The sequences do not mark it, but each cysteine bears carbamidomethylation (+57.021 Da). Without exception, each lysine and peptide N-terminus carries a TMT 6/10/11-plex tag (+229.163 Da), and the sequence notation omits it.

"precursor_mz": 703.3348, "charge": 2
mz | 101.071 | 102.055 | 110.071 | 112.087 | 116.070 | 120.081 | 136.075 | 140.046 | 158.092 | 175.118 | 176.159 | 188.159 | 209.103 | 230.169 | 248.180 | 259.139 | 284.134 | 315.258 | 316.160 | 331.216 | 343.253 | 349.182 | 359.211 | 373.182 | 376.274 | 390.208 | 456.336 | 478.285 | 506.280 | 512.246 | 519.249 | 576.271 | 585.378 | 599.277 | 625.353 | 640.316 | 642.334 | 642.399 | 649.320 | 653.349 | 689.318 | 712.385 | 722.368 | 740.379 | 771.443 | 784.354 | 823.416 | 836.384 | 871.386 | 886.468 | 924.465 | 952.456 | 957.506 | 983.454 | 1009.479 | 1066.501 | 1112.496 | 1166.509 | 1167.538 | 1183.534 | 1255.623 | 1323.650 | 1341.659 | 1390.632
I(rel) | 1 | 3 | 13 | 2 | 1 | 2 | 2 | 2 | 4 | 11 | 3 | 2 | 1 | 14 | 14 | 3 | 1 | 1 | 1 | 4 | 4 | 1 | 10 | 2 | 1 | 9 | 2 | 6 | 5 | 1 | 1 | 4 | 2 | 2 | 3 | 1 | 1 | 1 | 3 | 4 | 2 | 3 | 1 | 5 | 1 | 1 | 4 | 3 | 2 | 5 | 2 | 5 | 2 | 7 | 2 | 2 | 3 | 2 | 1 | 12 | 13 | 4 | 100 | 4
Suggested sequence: EFFSM(+15.99)EGGTR
Chance of being right: 0.99
Error: +0.3 ppm
Bond coverage: 7 of 9
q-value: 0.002
Species: Nematostella vectensis
Order not fixed by the main ion series: G7-T9
Ions assigned: [(175.118, "y1"), (390.208, "y4"), (519.249, "y5"), (359.211, "b1"), (506.280, "b2"), (653.349, "b3"), (740.379, "b4"), (158.092, "y1-NH3"), (259.139, "y2-NH3"), (316.160, "y3-NH3"), (373.182, "y4-NH3"), (689.318, "y7-CH4SO"), (836.384, "y8-CH4SO"), (983.454, "y9-CH4SO"), (722.368, "b4-H2O"), (823.416, "b5-CH4SO"), (952.456, "b6-CH4SO"), (1009.479, "b7-CH4SO"), (1066.501, "b8-CH4SO"), (1112.496, "b8-H2O"), (331.216, "a1"), (478.285, "a2"), (625.353, "a3"), (712.385, "a4"), (102.055, "imm(E)"), (112.087, "imm(R-NH3)"), (120.081, "imm(F)"), (230.169, "whole tag")]

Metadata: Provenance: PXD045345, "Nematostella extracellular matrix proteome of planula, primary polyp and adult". The sample was prepared from Nematostella vectensis. Recorded for this sample: material: decellularized mesoglea (extracellular matrix). The protease used was trypsin. The peptides were measured on Q Exactive.